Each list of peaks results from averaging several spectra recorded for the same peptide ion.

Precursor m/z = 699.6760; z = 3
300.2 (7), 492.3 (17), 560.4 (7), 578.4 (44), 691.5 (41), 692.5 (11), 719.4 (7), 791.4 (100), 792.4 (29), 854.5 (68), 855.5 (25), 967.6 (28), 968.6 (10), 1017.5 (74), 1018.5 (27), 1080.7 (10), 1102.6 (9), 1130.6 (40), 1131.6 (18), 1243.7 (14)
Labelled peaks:
  578.4 y6
  691.5 y7
  854.5 y8
  967.6 y9
  1080.7 y10
  492.3 b4
  791.4 b7
  1017.5 b9
  1130.6 b10
  1243.7 b11
  560.4 y6-18
  1102.6 a10
  692.5 y7 M+1
  792.4 b7 M+1
  855.5 y8 M+1
  968.6 y9 M+1
  1018.5 b9 M+1
  1131.6 b10 M+1
Rank 1: RDGYPSDPELIYLTDGASK - 90%
PTMs: none | Molecular formula: C92H141N23O33 | Bonds covered: 7 of 18

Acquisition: Biological source: Zea mays. Peptide fragmentation: HCD. Fragment m/z values are accurate only to about 0.5.